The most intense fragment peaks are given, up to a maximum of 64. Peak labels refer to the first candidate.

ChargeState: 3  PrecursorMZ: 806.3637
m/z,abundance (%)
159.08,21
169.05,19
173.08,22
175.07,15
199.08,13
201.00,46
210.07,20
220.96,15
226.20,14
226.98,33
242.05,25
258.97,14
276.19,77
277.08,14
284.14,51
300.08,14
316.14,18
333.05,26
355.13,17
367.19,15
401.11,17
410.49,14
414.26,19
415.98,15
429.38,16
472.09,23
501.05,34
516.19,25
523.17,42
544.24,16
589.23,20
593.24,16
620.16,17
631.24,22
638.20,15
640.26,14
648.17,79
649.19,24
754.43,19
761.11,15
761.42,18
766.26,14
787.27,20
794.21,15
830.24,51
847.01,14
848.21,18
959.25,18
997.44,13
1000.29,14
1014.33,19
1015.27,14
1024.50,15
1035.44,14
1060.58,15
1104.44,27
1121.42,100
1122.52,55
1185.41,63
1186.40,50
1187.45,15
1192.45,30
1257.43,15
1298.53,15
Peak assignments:
175.07,y1
276.19,y2
333.05,b2
501.05,b4
593.24,y10++
648.17,b5
649.19,b5 isotope
787.27,b14++
830.24,b7-H2O
848.21,b7
959.25,y8
1185.41,y10
1186.40,y10 isotope
Top hit: [+57.0215]-C[+57.0215]DPAFLSITVAPENYM[+15.9949]GSDTR (prob. 0.60); else C[+57.0215]D[+57.0215]PAFLSITVAPENYM[+15.9949]GSDTR (prob. 0.15); else other (prob. 0.25)
Measured neutral mass: 2416.069 Da

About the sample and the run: The digestion used trypsin. Tandem mass spectra were obtained by HCD. Fragments were measured at unit resolution, so match them within 0.5 m/z.